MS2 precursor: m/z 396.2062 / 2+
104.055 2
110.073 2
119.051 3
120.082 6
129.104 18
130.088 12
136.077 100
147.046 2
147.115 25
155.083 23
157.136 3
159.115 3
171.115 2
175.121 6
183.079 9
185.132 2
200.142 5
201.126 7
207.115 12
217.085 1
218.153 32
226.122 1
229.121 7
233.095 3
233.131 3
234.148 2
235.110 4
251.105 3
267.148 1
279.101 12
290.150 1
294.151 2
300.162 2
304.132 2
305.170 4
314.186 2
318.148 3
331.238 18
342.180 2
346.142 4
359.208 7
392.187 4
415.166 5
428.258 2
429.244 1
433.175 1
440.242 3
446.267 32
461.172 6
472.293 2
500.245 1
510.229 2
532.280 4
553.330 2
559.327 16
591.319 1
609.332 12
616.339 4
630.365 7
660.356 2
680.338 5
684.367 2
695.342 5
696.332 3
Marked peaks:
immonium Y 136.077
y(4) 446.267
y(1) 147.115
a(2) 155.083
y(3) 331.238
y(1)-H2O 129.104
int AY-CO 207.115
y(5) 609.332
y(1)-NH3 130.088
int YD 279.101
b(2) 183.079
b(4) 461.172
int AY 235.110
b(3) 346.142
y(5)^2+ 305.170
a(3) 318.148
int AL-CO 157.136
int YD-CO 251.105
y(4)-H2O 428.258
int DAL 300.162
int AL 185.132
y(5)-H2O 591.319
a(4) 433.175
y(4)-NH3 429.244
Ranked matches:
  (pyro)-QAYDALK, probability 55%
  (pyro)-QAYDLAK, probability 35%
These differ by one swap of neighbours.
Precursor neutral mass: 790.398 Da

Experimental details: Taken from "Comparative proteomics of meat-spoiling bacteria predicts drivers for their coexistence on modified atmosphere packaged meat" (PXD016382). Experimental condition: material: bacterial cells; medium: meat simulation medium; time: exponential growth phase. The proteins had been digested by trypsin. Instrument: Q Exactive HF-X (fragmentation by HCD).